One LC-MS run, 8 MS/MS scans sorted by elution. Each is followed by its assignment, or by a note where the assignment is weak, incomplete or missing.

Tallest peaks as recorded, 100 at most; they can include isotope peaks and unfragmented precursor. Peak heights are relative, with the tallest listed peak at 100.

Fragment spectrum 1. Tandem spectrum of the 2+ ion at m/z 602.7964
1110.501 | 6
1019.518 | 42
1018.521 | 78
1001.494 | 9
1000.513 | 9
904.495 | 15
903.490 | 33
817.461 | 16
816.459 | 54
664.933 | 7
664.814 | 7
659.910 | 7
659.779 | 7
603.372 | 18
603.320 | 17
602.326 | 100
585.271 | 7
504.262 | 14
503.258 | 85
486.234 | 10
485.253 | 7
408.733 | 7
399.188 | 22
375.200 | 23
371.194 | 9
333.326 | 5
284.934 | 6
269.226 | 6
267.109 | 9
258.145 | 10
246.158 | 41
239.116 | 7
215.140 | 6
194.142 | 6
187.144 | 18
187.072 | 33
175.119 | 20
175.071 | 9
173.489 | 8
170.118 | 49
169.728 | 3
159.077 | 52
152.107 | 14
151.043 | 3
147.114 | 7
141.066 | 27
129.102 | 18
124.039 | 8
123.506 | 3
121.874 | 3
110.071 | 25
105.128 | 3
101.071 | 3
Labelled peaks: {"175.119": "y1 +R", "246.158": "y2 +A", "375.200": "y3 +E", "503.258": "y4 +Q", "816.459": "y6 +K[hydroxyisobutyryl]V", "408.733": "y6++", "903.490": "y7 +S", "1018.521": "y8 +D", "187.072": "b2 +GE", "485.253": "y4-H2O", "486.234": "y4-NH3", "1000.513": "y8-H2O", "1001.494": "y8-NH3", "159.077": "a2", "101.071": "immonium Q", "504.262": "y4 iso1", "817.461": "y6 iso1", "904.495": "y7 iso1", "1019.518": "y8 iso1"}
Shortlist: {"GEDSK[hydroxyisobutyryl]VQEAR": "90%"}
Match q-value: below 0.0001; Order not shown by the fragments: G1-E2, K5-V6

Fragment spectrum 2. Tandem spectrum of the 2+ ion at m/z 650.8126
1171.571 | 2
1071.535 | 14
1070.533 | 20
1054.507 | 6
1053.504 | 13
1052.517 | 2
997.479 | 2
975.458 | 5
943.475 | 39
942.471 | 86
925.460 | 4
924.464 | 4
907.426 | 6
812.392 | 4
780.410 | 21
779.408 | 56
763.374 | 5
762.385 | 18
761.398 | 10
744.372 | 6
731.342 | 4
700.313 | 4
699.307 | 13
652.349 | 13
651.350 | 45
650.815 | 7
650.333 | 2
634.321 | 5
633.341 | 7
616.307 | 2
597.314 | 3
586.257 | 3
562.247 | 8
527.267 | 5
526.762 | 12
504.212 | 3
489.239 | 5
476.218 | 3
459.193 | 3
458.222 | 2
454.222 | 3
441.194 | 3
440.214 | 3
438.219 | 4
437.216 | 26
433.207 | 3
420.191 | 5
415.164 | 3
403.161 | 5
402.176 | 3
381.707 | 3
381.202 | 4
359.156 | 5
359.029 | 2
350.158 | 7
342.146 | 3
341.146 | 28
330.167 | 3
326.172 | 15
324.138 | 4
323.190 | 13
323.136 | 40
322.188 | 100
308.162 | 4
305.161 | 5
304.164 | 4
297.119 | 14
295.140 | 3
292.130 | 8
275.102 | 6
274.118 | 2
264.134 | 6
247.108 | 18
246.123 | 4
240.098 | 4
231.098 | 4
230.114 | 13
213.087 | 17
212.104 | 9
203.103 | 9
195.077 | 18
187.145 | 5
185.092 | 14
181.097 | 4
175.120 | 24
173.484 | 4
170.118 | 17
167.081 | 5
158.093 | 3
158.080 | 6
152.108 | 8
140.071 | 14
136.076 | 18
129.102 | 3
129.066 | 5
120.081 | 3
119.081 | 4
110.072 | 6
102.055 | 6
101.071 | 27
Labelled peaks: {"175.120": "y1 +R", "322.188": "y2 +F", "437.216": "y3 +D", "326.172": "y4++ +K[hydroxyisobutyryl]", "779.408": "y5 +Q", "942.471": "y6 +Y", "1070.533": "y7 +Q", "1171.571": "y8 +T", "231.098": "b2 +ET", "359.156": "b3 +Q", "158.093": "y1-NH3", "305.161": "y2-NH3", "420.191": "y3-NH3", "633.341": "y4-H2O", "634.321": "y4-NH3", "761.398": "y5-H2O", "762.385": "y5-NH3", "381.202": "y5-H2O++", "924.464": "y6-H2O", "1052.517": "y7-H2O", "1053.504": "y7-NH3", "526.762": "y7-H2O++", "213.087": "b2-H2O", "341.146": "b3-H2O", "504.212": "b4-H2O", "102.055": "a1", "203.103": "a2", "650.815": "prec++", "212.104": "internal TQ-H2O", "230.114": "internal TQ", "264.134": "internal QY-CO", "292.130": "internal QY", "330.167": "internal K[hydroxyisobutyryl]D", "101.071": "immonium Q", "120.081": "immonium F", "136.076": "immonium Y", "323.190": "y2 iso1", "342.146": "b3-H2O iso1", "381.707": "y5-H2O++ iso1", "438.219": "y3 iso1", "527.267": "y7-H2O++ iso1", "780.410": "y5 iso1", "925.460": "y6-H2O iso1", "943.475": "y6 iso1", "1054.507": "y7-NH3 iso1", "1071.535": "y7 iso1"}
Shortlist: {"ETQYQK[hydroxyisobutyryl]DFR": "90%"}
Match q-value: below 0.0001; Order not shown by the fragments: none

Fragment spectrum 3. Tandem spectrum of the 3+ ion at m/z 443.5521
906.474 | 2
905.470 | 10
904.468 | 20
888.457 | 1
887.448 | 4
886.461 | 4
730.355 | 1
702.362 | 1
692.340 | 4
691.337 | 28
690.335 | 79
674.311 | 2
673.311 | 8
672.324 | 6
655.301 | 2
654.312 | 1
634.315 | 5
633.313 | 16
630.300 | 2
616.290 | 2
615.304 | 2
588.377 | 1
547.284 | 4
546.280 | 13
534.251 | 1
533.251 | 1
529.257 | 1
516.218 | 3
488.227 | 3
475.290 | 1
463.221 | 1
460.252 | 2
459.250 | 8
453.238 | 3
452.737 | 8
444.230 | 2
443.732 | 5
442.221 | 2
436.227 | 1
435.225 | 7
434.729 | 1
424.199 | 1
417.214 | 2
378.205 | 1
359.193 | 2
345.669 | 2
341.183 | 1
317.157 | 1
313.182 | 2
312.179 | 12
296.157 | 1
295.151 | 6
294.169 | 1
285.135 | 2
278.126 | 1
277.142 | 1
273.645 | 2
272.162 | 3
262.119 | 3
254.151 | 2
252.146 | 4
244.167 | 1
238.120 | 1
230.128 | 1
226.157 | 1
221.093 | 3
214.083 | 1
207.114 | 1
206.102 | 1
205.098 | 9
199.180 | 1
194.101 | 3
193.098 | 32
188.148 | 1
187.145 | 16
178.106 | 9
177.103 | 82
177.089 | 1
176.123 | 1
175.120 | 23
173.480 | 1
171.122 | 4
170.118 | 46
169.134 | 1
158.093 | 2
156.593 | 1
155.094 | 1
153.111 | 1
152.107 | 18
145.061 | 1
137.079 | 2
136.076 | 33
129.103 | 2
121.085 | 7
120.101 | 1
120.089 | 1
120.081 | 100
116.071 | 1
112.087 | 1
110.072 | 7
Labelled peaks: {"175.120": "y1 +R", "312.179": "y2 +H", "156.593": "y2++", "459.250": "y3 +F", "230.128": "y3++", "904.468": "y7", "452.737": "y7++", "205.098": "b2 +GF", "262.119": "b3 +G", "158.093": "y1-NH3", "294.169": "y2-H2O", "295.151": "y2-NH3", "630.300": "y5-NH3", "886.461": "y7-H2O", "887.448": "y7-NH3", "177.103": "a2", "145.061": "internal GS", "193.098": "internal GY-CO", "221.093": "internal GY", "285.135": "internal FH", "110.072": "immonium H", "112.087": "immonium R-NH3", "120.081": "immonium F", "136.076": "immonium Y", "121.085": "immonium F iso1", "137.079": "immonium Y iso1", "176.123": "y1 iso1", "178.106": "a2 iso1", "194.101": "internal GY-CO iso1", "206.102": "b2 iso1", "296.157": "y2-NH3 iso1", "313.182": "y2 iso1", "453.238": "y7++ iso1", "460.252": "y3 iso1", "888.457": "y7-NH3 iso1", "905.470": "y7 iso1", "906.474": "y7 iso2"}
Shortlist: {"GFGYK[Lactyl]GSTFHR": "70%", "GFGYK[Lactyl]GTSFHR": "20%"}
Two adjacent residues could be the other way round.

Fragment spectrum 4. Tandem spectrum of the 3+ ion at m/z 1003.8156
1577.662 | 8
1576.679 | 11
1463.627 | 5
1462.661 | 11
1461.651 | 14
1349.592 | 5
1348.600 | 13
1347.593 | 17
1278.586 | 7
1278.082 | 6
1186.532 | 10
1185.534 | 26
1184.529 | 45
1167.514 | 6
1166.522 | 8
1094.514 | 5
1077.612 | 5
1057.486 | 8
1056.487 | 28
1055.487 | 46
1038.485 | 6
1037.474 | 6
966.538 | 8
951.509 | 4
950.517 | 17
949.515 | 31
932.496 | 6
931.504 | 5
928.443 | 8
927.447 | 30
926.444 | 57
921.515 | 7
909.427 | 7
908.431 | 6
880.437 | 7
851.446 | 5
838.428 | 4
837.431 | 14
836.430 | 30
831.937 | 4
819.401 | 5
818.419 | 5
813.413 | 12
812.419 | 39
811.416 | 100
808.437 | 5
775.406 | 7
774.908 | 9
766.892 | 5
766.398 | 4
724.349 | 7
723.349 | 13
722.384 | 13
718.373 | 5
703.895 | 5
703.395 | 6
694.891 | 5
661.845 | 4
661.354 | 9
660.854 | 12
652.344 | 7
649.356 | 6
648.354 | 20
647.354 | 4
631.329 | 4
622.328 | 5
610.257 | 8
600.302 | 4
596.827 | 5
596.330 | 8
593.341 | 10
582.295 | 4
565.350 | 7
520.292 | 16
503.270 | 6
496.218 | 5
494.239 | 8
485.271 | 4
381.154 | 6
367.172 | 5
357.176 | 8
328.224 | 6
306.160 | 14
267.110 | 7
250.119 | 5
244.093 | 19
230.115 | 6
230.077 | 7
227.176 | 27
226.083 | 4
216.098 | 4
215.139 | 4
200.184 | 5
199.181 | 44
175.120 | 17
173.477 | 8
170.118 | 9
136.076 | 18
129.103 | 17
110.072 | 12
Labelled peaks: {"175.120": "y1 +R", "306.160": "y2 +M", "520.292": "y3 +K[hydroxyisobutyryl]", "648.354": "y4 +Q", "811.416": "y5 +Y", "926.444": "y6 +D", "1055.487": "y7 +E", "1184.529": "y8 +E", "1347.593": "y9 +Y", "1576.679": "y11 +DN", "227.176": "b2 +LL", "328.224": "b3 +T", "593.341": "b5 +QH", "722.384": "b6 +E", "836.430": "b7 +N", "949.515": "b8 +I", "1077.612": "b9 +K", "596.330": "b10++ +N", "660.854": "b11++ +E", "774.908": "b13++ +ID", "831.937": "b14++ +N", "503.270": "y3-NH3", "631.329": "y4-NH3", "908.431": "y6-H2O", "1037.474": "y7-H2O", "1166.522": "y8-H2O", "818.419": "b7-H2O", "819.401": "b7-NH3", "931.504": "b8-H2O", "932.496": "b8-NH3", "652.344": "b11-NH3++", "766.398": "b13-NH3++", "199.181": "a2", "565.350": "a5", "808.437": "a7", "921.515": "a8", "215.139": "internal LT", "216.098": "internal EN-CO", "226.083": "internal EN-H2O", "230.077": "internal DN", "230.115": "internal TQ", "244.093": "internal EN", "267.110": "internal HE", "357.176": "internal ENI", "367.172": "internal TQH", "381.154": "internal HEN", "485.271": "internal ENIK", "494.239": "internal HENI", "496.218": "internal TQHE", "110.072": "immonium H", "136.076": "immonium Y", "200.184": "a2 iso1", "596.827": "b10++ iso1", "649.356": "y4 iso1", "661.354": "b11++ iso1", "775.406": "b13++ iso1", "812.419": "y5 iso1", "837.431": "b7 iso1", "838.428": "b7 iso2", "927.447": "y6 iso1", "928.443": "y6 iso2", "950.517": "b8 iso1", "1038.485": "y7-H2O iso1", "1056.487": "y7 iso1", "1057.486": "y7 iso2", "1185.534": "y8 iso1", "1186.532": "y8 iso2", "1348.600": "y9 iso1", "1349.592": "y9 iso2"}
Shortlist: {"LLTQHENIKNEIDNYEEDYQK[hydroxyisobutyryl]MR": "90%"}
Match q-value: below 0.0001; Order not shown by the fragments: Q4-H5

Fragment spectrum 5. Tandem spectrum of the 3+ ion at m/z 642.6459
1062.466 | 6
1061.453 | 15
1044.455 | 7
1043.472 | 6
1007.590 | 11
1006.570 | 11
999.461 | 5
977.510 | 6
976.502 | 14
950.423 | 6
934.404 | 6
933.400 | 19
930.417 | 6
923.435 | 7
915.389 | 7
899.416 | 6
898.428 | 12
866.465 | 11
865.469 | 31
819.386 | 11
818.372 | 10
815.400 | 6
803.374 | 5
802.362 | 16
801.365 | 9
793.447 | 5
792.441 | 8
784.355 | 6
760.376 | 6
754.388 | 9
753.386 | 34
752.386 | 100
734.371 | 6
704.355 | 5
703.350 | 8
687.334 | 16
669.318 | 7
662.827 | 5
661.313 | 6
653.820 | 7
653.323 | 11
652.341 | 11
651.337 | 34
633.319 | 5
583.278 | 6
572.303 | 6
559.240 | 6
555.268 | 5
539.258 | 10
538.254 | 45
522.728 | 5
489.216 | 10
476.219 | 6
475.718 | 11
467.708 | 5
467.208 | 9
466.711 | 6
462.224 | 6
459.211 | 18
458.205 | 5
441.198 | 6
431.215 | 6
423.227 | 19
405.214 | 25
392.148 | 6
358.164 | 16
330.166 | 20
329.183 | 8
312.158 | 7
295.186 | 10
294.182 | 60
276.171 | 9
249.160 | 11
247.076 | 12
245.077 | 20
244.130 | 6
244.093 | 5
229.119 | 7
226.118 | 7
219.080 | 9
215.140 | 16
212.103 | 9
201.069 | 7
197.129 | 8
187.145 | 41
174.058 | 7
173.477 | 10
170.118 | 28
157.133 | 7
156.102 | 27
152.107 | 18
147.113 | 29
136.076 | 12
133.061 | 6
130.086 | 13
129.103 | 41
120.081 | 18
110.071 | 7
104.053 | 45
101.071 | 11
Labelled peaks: {"147.113": "y1 +K", "294.182": "y2 +F", "423.227": "y3 +E", "538.254": "y4 +D", "651.337": "y5 +L", "752.386": "y6 +T", "865.469": "y7 +I", "247.076": "b2 +MD", "489.216": "b4 +KN", "703.350": "b5 +K[hydroxyisobutyryl]", "818.372": "b6 +D", "933.400": "b7 +D", "467.208": "b7++", "1061.453": "b8 +Q", "129.103": "y1-H2O", "130.086": "y1-NH3", "276.171": "y2-H2O", "405.214": "y3-H2O", "633.319": "y5-H2O", "734.371": "y6-H2O", "976.502": "y8-NH3", "915.389": "b7-H2O", "458.205": "b7-H2O++", "522.728": "b8-NH3++", "219.080": "a2", "187.145": "internal IT-CO", "197.129": "internal IT-H2O", "215.140": "internal IT", "229.119": "internal LD", "244.093": "internal DQ", "244.130": "internal DK", "245.077": "internal DE", "329.183": "internal NK[hydroxyisobutyryl]", "330.166": "internal K[hydroxyisobutyryl]D", "358.164": "internal LDE", "392.148": "internal DEF", "459.211": "internal TLDE", "559.240": "internal NK[hydroxyisobutyryl]DD", "572.303": "internal DKNK[hydroxyisobutyryl]", "101.071": "immonium Q", "104.053": "immonium M", "120.081": "immonium F", "295.186": "y2 iso1", "467.708": "b7++ iso1", "539.258": "y4 iso1", "652.341": "y5 iso1", "704.355": "b5 iso1", "753.386": "y6 iso1", "754.388": "y6 iso2", "866.465": "y7 iso1", "934.404": "b7 iso1", "977.510": "y8-NH3 iso1", "1062.466": "b8 iso1"}
Shortlist: {"MDKNK[hydroxyisobutyryl]DDQITLDEFK": "85%"}
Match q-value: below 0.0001; Order not shown by the fragments: M1-D2, K3-N4

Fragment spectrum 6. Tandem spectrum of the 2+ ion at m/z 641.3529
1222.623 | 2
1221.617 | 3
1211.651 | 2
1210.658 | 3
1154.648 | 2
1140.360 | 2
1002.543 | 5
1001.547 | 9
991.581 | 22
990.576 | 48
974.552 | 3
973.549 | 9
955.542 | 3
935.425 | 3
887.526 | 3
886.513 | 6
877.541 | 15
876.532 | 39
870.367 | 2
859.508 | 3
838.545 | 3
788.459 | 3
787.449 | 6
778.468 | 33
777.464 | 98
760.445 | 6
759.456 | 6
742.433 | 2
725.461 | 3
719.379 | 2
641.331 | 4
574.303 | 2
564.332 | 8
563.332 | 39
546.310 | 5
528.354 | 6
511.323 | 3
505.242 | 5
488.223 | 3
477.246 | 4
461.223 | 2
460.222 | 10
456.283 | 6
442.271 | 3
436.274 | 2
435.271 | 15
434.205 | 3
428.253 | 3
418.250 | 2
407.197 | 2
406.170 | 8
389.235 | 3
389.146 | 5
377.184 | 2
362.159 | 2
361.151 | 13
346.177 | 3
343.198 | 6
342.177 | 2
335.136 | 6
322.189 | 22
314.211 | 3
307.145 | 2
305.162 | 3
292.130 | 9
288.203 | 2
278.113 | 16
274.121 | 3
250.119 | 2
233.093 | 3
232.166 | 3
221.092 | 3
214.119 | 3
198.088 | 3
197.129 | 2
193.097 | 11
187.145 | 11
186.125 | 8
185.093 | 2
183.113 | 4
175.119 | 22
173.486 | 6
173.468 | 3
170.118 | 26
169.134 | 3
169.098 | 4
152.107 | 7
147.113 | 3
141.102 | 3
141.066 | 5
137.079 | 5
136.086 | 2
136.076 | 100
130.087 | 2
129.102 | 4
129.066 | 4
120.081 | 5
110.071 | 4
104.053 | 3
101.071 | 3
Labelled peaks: {"175.119": "y1 +R", "322.189": "y2 +F", "435.271": "y3 +L", "563.332": "y4 +Q", "777.464": "y5 +K[hydroxyisobutyryl]", "389.235": "y5++", "876.532": "y6 +V", "990.576": "y7 +N", "1210.658": "y9 +GY", "129.066": "b2 +AG", "292.130": "b3 +Y", "406.170": "b4 +N", "505.242": "b5 +V", "719.379": "b6 +K[hydroxyisobutyryl]", "305.162": "y2-NH3", "418.250": "y3-NH3", "546.310": "y4-NH3", "760.445": "y5-NH3", "859.508": "y6-NH3", "973.549": "y7-NH3", "274.121": "b3-H2O", "389.146": "b4-NH3", "101.071": "a2", "477.246": "a5", "186.125": "internal NV-CO", "193.097": "internal GY-CO", "214.119": "internal NV", "221.092": "internal GY", "250.119": "internal YN-CO", "278.113": "internal YN", "335.136": "internal GYN", "343.198": "internal K[hydroxyisobutyryl]Q", "377.184": "internal YNV", "428.253": "internal NVK[hydroxyisobutyryl]", "434.205": "internal GYNV", "456.283": "internal K[hydroxyisobutyryl]QL", "120.081": "immonium F", "136.076": "immonium Y", "137.079": "immonium Y iso1", "436.274": "y3 iso1", "564.332": "y4 iso1", "778.468": "y5 iso1", "877.541": "y6 iso1", "974.552": "y7-NH3 iso1", "991.581": "y7 iso1", "1211.651": "y9 iso1"}
Shortlist: {"AGYNVK[hydroxyisobutyryl]QLFR": "90%"}
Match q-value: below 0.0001; Order not shown by the fragments: none

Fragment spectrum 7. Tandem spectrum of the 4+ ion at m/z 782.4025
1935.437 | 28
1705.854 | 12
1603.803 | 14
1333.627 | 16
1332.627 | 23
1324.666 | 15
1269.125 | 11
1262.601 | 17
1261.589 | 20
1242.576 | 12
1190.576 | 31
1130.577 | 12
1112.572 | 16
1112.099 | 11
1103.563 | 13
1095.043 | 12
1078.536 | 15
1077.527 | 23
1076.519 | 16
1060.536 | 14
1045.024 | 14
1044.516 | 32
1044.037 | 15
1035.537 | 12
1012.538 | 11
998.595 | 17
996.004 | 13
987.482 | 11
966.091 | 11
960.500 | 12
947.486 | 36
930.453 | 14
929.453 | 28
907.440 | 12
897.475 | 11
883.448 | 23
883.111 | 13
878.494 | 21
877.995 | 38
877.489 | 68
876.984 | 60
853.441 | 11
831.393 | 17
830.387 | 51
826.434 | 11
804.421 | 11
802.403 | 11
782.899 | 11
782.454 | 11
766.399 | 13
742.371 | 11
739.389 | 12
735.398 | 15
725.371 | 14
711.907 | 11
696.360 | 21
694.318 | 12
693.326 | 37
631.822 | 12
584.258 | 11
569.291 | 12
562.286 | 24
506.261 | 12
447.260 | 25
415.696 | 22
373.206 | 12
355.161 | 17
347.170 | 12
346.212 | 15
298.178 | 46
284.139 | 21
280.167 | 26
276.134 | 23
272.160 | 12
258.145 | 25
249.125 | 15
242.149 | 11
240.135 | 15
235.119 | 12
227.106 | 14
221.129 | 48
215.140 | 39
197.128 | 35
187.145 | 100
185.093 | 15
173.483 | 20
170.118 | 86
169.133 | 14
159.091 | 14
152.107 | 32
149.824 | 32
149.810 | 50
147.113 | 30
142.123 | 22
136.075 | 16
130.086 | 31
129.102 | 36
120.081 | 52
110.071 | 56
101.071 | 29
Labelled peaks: {"147.113": "y1 +K", "346.212": "y3 +AQ", "447.260": "y4 +T", "562.286": "y5 +D", "693.326": "y6 +M", "347.170": "y6++", "830.387": "y7 +H", "415.696": "y7++", "929.453": "y8 +V", "1076.519": "y9 +F", "1190.576": "y10 +N", "1261.589": "y11 +A", "1332.627": "y12 +A", "1603.803": "y14 +GK[hydroxyisobutyryl]", "802.403": "y14++", "1044.037": "y18++", "696.360": "y18+++", "1112.572": "y19++ +H", "215.140": "b2 +LT", "766.399": "b20+++", "129.102": "y1-H2O", "130.086": "y1-NH3", "258.145": "y2-NH3", "1103.563": "y19-H2O++", "197.128": "b2-H2O", "298.178": "b3-H2O", "960.500": "b17-NH3++", "187.145": "a2", "221.129": "internal TF-CO", "235.119": "internal HP", "242.149": "internal LQ", "249.125": "internal TF", "272.160": "internal GK[hydroxyisobutyryl]", "276.134": "internal FQ", "284.139": "internal PW", "101.071": "immonium Q", "110.071": "immonium H", "120.081": "immonium F", "159.091": "immonium W", "831.393": "y7 iso1", "930.453": "y8 iso1", "1262.601": "y11 iso1", "1333.627": "y12 iso1"}
Shortlist: {"LTTFQALQHPWVTGK[hydroxyisobutyryl]AANFVHMDTAQK": "85%"}
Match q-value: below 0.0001; Order not shown by the fragments: L1-T2, T3-Q8, P10-T13, G14-K15, A25-Q26

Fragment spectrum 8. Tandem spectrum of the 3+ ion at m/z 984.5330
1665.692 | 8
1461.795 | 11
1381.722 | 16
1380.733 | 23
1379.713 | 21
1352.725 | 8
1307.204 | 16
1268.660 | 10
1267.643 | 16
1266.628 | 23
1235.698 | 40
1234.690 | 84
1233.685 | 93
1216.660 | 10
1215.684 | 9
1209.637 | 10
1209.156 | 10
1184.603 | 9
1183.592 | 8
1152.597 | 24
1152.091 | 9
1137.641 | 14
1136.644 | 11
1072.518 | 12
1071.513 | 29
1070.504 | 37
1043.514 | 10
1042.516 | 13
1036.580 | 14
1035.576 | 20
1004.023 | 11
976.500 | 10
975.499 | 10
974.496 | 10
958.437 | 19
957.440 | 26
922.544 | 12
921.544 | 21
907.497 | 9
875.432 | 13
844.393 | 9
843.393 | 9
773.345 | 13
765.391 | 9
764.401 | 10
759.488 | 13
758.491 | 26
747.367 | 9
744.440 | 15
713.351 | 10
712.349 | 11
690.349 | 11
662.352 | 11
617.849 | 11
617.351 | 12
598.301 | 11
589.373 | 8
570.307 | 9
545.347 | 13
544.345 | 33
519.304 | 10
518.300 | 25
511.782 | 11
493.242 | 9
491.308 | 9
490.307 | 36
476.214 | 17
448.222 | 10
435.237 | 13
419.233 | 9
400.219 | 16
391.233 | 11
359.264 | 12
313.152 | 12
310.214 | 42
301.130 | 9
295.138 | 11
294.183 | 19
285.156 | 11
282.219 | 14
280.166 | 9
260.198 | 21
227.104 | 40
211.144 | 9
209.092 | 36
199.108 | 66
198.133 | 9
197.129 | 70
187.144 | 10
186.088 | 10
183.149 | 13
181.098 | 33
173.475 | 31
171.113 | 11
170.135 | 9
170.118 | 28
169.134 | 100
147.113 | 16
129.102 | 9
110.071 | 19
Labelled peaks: {"147.113": "y1 +K", "260.198": "y2 +L", "359.264": "y3 +V", "544.345": "y5 +GQ", "758.491": "y6 +K[hydroxyisobutyryl]", "921.544": "y7 +Y", "1035.576": "y8 +N", "518.300": "y8++", "1136.644": "y9 +T", "1233.685": "y10 +P", "617.351": "y10++", "1152.091": "y20++", "227.104": "b2 +EP", "129.102": "y1-H2O", "1215.684": "y10-H2O", "1216.660": "y10-NH3", "209.092": "b2-H2O", "419.233": "b4-H2O", "199.108": "a2", "285.156": "internal GQV", "295.138": "internal PTN-H2O", "310.214": "internal IPV", "313.152": "internal PTN", "400.219": "internal K[hydroxyisobutyryl]GQ", "435.237": "internal PTVH", "476.214": "internal PTNY", "598.301": "internal PTVHY", "690.349": "internal PTNYK[hydroxyisobutyryl]", "747.367": "internal PTNYK[hydroxyisobutyryl]G", "110.071": "immonium H", "545.347": "y5 iso1", "617.849": "y10++ iso1", "759.488": "y6 iso1", "922.544": "y7 iso1", "1036.580": "y8 iso1", "1137.641": "y9 iso1", "1234.690": "y10 iso1", "1235.698": "y10 iso2"}
Shortlist: {"EPIPVLPTVHYNMGGIPTNYK[hydroxyisobutyryl]GQVLK": "40%"}

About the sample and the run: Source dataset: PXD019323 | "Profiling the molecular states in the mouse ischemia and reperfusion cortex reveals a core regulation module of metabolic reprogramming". Species: Mus musculus. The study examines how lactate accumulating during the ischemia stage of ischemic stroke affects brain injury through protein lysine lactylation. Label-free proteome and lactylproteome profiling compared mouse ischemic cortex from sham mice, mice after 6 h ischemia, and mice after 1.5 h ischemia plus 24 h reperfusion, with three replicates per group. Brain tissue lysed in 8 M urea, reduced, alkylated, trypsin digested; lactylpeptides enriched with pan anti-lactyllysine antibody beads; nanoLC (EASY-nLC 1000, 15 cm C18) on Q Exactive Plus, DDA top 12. Cleavage enzyme: trypsin. For these measurements the instrument was Q Exactive Plus and fragmentation was done by HCD.